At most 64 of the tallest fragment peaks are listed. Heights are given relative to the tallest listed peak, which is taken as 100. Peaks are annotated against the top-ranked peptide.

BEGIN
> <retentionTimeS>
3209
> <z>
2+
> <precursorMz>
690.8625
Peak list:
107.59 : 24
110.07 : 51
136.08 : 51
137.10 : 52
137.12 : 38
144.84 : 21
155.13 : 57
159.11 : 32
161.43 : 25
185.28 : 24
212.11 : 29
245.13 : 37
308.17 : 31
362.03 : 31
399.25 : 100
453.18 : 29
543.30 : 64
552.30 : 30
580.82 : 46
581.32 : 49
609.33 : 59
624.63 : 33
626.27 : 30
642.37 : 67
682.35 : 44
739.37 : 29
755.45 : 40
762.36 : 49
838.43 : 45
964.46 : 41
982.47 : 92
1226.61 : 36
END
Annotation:
mz,ion
155.13,y1
399.25,y3
543.30,y5
642.37,y6
755.45,y7
552.30,y10++
580.82,y11++
609.33,y12++
626.27,b6
838.43,b8
982.47,b10
1226.61,b12
137.12,y1-H2O
964.46,b10-H2O
682.35,parent-NH3++
110.07,Imm-H
136.08,Imm-Y
581.32,y11++ M+1
Peptide candidates:
- YGGPNHIVGSPFK[Label:13C(6)15N(2)] (0.99)
Mods: a heavy SILAC label on K13
Elemental formula: C58[13C]6H93N15[15N]2O17
Calculated monoisotopic mass: 1379.7077 Da
Precursor mass error: +2.0 ppm
Protein: Filamin-B (FLNB, O75369)
Position in protein: 2456-2468
Precursor neutral mass: 1379.710 Da
Stretches of unproven order: P4-H6, G9-S10, P11-F12

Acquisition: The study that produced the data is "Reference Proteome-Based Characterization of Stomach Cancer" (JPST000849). The sample was taken from Homo sapiens. Recorded for this sample: strain: SNU-1; material: cells; health: stomach cancer; fraction: fraction 7. Protein digestion was performed with trypsin. Spectra were recorded on Q Exactive using HCD fragmentation.